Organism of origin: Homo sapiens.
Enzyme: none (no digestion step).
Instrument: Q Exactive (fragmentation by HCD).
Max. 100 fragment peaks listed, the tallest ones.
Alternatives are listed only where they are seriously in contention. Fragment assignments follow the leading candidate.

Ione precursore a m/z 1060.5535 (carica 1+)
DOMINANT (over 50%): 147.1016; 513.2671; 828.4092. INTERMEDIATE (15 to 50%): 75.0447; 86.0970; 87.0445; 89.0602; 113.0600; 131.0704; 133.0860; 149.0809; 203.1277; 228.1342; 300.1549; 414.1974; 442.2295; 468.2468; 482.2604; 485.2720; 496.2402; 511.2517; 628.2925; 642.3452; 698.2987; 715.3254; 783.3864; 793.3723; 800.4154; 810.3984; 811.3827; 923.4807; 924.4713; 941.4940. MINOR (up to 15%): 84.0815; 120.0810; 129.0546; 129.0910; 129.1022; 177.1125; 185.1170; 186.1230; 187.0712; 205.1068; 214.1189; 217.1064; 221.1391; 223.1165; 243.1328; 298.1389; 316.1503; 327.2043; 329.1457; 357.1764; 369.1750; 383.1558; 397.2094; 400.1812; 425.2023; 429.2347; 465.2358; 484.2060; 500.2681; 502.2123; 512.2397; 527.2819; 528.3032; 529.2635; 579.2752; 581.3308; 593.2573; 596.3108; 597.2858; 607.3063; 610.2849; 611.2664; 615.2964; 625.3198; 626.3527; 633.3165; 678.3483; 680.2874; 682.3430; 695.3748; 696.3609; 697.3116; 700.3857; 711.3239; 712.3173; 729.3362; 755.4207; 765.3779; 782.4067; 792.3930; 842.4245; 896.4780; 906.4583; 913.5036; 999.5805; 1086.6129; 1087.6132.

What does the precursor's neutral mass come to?
1059.546 Da, from (m/z − 1.00728) × 1.

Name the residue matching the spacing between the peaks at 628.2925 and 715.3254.
The observed gap, 87.0329, agrees with the residue mass of serine (S), 87.0320.

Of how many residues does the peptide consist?
10 residues long.

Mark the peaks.
b2 +GE 187.0712, b3 +L 300.1549, b4 +N 414.1974, b5 +V 513.2671, b6 +D 628.2925, b7 +S 715.3254, b8 +L 828.4092, b9 +I 941.4940, b5-NH3 496.2402, b6-H2O 610.2849, b6-NH3 611.2664, b7-H2O 697.3116, b7-NH3 698.2987, b8-H2O 810.3984, b8-NH3 811.3827, b9-H2O 923.4807, b9-NH3 924.4713, a5 485.2720, a8 800.4154, a9 913.5036, internal-DSL-H2O 298.1389, internal-DSL 316.1503, internal-LNV 327.2043, internal-NVD 329.1457, internal-ELN 357.1764, internal-DSLI 429.2347, internal-LNVD 442.2295, L/I immonium 86.0970

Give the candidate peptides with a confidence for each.
GELNVDSLIT [0.99]

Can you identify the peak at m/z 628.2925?
The m/z 628.2925 peak is b6, meaning the first 6 residues (GELNVD), charge 1+.